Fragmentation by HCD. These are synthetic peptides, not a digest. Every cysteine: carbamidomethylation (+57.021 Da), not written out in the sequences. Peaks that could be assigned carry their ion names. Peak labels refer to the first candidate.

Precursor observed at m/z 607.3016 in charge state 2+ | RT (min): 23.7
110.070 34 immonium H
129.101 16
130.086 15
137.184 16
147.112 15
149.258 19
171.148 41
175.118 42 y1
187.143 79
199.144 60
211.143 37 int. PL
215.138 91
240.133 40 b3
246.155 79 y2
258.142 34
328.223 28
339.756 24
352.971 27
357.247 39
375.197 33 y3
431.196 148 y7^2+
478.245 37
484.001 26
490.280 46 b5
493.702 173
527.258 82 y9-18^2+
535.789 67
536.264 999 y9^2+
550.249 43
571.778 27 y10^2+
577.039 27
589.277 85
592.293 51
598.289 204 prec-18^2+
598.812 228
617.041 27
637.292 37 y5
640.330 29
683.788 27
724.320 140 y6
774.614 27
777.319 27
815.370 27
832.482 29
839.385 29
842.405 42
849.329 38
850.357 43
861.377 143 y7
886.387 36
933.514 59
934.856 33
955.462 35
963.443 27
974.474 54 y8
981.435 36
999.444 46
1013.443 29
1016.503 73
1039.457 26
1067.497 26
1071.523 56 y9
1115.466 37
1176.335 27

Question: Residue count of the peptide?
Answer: 11 residues.

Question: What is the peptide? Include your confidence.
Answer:
1. AAPLHSFDEAR (99%)